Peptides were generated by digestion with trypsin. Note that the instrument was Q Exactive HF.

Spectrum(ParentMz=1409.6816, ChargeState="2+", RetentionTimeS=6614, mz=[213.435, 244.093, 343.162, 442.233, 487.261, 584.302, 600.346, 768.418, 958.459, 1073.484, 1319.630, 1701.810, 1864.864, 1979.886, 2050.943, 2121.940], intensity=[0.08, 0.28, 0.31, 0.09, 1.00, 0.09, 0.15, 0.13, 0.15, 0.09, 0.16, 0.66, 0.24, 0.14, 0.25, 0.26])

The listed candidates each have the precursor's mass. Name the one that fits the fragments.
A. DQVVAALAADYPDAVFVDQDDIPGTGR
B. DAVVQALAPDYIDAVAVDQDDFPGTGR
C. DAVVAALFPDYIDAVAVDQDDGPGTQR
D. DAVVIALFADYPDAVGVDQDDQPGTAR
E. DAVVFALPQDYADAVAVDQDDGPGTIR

A
Matches (b and y ions) = 15 for A, 5 for B, 0 for C, 0 for D and 3 for E.

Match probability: 0.99
What each peak is:
b2	244.09
b3	343.16
b4	442.23
y5	487.26
b6	584.30
y6	600.35
b8	768.42
y9	958.46
y10	1073.48
y12	1319.63
y16	1701.81
y17	1864.86
y18	1979.89
y19	2050.94
y20	2121.94